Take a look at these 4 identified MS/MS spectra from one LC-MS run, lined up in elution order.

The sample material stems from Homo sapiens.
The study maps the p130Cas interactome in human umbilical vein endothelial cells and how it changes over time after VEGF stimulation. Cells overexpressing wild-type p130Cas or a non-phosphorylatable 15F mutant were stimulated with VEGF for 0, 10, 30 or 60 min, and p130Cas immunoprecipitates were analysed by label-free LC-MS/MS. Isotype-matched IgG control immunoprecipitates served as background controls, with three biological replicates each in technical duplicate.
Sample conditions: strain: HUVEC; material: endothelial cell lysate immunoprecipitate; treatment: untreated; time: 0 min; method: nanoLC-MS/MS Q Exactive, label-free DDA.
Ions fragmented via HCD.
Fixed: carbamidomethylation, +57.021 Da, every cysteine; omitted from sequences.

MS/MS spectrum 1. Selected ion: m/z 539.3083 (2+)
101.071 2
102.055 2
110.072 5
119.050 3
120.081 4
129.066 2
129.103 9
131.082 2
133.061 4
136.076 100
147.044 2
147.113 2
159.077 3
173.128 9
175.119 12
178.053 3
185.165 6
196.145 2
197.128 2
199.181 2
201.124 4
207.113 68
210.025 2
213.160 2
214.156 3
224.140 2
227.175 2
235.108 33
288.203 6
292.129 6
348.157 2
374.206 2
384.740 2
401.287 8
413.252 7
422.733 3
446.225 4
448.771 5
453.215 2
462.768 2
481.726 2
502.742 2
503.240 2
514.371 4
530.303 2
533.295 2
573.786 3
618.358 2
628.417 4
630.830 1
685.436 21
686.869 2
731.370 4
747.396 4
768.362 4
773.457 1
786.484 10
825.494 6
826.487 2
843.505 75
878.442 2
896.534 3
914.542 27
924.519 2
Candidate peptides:
#1 YAGTGNLLLR [near certain, 99%]
Mods: none | Measured neutral mass: 1076.602 Da
Ions assigned: 136.08 is immonium Y | 843.51 is y8 | 207.11 is a2 | 235.11 is b2 | 914.54 is y9 | 685.44 is y6 | 175.12 is y1 | 786.48 is y7 | 401.29 is y3 | 413.25 is y8-H2O++ | 825.49 is y8-H2O | 292.13 is b3 | 288.20 is y2 | 448.77 is y9-H2O++ | 628.42 is y5 | 514.37 is y4 | 896.53 is y9-H2O | 159.08 is internal GT | 530.30 is prec-H2O++ | 384.74 is y7-H2O++ | 227.18 is internal LL | 199.18 is internal LL-CO | 131.08 is internal GT-CO | 101.07 is internal AG-CO | 129.07 is internal AG

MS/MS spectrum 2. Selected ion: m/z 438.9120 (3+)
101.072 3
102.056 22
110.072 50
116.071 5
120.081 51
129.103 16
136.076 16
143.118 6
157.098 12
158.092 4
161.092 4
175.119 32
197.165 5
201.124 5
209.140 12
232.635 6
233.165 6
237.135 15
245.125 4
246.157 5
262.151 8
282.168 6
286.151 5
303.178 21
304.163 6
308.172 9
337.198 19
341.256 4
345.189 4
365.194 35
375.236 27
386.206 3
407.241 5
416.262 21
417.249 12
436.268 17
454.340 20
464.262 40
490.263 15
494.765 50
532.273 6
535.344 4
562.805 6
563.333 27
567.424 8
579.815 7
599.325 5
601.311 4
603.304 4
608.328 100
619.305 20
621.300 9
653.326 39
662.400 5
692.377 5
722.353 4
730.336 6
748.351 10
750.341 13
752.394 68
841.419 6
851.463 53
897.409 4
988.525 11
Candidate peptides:
#1 VGGIHVVYDLSR [near certain, 99%]
Mods: none | Measured neutral mass: 1313.714 Da
Ions assigned: 608.33 is y11++ | 752.39 is y6 | 851.46 is y7 | 494.77 is y8++ | 110.07 is immonium H | 464.26 is b5 | 653.33 is y5 | 365.19 is internal GGIH | 175.12 is y1 | 563.33 is b6 | 375.24 is y3 | 436.27 is a5 | 136.08 is immonium Y | 129.10 is a2 | 237.14 is internal HV | 490.26 is y4 | 209.14 is internal HV-CO | 157.10 is b2 | 988.53 is y8 | 308.17 is internal GIH | 262.15 is y2 | 579.82 is y10++ | 282.17 is b6++ | 232.64 is b5++ | 662.40 is b7 | 407.24 is internal GIHV | 201.12 is internal LS | 599.33 is y11-H2O++ | 158.09 is y1-NH3 | 245.13 is y2-NH3

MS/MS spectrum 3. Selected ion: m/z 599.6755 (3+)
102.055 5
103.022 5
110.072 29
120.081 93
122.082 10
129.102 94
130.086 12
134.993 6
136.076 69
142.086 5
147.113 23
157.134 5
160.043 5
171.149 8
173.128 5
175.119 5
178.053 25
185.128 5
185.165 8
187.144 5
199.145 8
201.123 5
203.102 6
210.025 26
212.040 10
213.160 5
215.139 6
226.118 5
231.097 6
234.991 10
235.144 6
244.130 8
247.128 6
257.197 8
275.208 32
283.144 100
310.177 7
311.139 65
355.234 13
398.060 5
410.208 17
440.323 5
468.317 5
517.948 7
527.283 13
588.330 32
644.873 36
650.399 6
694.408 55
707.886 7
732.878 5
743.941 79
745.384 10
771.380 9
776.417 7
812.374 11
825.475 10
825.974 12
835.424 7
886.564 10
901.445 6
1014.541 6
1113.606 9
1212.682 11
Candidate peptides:
#1 FYVVLGRPGFSIADKK [very likely, 90%]
Mods: none | Measured neutral mass: 1796.005 Da
Ions assigned: 283.14 is a2 | 129.10 is y1-H2O | 120.08 is immonium F | 743.94 is y14++ | 136.08 is immonium Y | 311.14 is b2 | 694.41 is y13++ | 644.87 is y12++ | 588.33 is y11++ | 275.21 is y2 | 147.11 is y1 | 410.21 is b3 | 825.97 is y15++ iso1 | 130.09 is y1-NH3 | 825.48 is y15++ | 185.17 is internal VL-CO | 257.20 is y2-H2O | 199.15 is internal VV | 171.15 is internal VV-CO | 244.13 is internal DK | 173.13 is internal SI-CO | 201.12 is internal SI | 157.13 is internal IA-CO | 185.13 is internal IA | 213.16 is internal VL

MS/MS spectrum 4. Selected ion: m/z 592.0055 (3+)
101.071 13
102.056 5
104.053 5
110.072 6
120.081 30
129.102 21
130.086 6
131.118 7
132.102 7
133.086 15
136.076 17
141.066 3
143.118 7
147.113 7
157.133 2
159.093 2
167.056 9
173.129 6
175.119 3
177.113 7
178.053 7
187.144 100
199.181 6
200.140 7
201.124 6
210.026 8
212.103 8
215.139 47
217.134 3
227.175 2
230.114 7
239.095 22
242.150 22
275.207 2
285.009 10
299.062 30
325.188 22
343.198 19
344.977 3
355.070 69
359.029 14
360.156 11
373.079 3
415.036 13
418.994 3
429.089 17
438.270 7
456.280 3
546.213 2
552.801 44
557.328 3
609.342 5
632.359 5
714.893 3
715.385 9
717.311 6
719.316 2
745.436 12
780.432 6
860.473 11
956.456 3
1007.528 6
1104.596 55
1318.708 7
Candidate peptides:
#1 TLLQTIPFDIEDLKK [near certain, 98%]
Mods: none | Measured neutral mass: 1772.995 Da
Ions assigned: 187.14 is a2 | 1104.60 is y9 | 215.14 is b2 | 552.80 is y9++ | 120.08 is immonium F | 242.15 is internal LQ | 325.19 is internal LQT-H2O | 129.10 is y1-H2O | 343.20 is internal LQT | 101.07 is immonium Q | 745.44 is y6 | 860.47 is y7 | 360.16 is internal PFD | 715.39 is y12-NH3++ | 212.10 is internal QT-H2O | 1318.71 is y11 | 438.27 is b4-H2O | 147.11 is y1 | 230.11 is internal QT | 780.43 is y13++ | 199.18 is internal LL-CO | 1007.53 is y8 | 717.31 is internal PFDIED | 130.09 is y1-NH3 | 102.06 is immonium E | 632.36 is y5 | 609.34 is y10++ | 714.89 is y12-H2O++ | 456.28 is b4 | 557.33 is b5 | 227.18 is internal LL | 275.21 is y2